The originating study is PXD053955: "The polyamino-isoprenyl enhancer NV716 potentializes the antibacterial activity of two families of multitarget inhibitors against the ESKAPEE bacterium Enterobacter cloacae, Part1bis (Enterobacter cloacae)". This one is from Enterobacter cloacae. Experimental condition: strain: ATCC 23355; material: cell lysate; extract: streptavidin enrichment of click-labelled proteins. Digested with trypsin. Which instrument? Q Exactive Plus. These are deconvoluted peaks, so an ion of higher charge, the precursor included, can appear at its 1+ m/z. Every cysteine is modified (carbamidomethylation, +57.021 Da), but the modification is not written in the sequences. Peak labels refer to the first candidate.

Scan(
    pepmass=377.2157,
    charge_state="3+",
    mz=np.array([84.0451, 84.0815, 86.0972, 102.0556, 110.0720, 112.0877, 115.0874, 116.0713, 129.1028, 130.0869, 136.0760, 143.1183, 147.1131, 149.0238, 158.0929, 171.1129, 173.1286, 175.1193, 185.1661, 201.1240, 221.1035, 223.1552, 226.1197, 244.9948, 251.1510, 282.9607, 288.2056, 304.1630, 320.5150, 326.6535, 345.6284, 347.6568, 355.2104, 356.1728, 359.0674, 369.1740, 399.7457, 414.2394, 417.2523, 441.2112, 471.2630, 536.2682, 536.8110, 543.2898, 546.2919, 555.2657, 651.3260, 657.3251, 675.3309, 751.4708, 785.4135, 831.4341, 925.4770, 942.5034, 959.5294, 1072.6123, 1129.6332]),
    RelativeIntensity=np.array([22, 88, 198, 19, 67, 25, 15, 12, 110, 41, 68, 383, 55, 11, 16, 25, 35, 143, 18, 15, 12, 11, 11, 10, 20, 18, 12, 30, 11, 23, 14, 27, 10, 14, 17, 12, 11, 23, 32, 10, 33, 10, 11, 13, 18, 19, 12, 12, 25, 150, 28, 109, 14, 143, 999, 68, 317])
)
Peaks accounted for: y1 175.1193; y2 304.1630; y3 417.2523; y4 546.2919; y5 675.3309; y6 831.4341; y7 959.5294; y7+++ 320.5150; y8 1072.6123; y8++ 536.8110; b2 171.1129; y1-NH3 158.0929; y5-H2O 657.3251; y7-NH3 942.5034; y7-H2O++ 471.2630; a2 143.1183; parent 1129.6332; internal KREE 543.2898; imm(E-H2O) 84.0451; imm(K-NH3) 84.0815; imm(L/I) 86.0972; imm(E) 102.0556; imm(R-NH3) 112.0877
Potential peptides: {"GIKREEIER": 0.99}
Molecular formula: C47H84N16O16; Monoisotopic mass: 1128.6251 Da; Mass error: +0.1 ppm; Intensity explained: 74%; Cleavages seen: 8 of 8; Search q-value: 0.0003; Neutral mass: 1128.625 Da; Residues the ladder does not order: none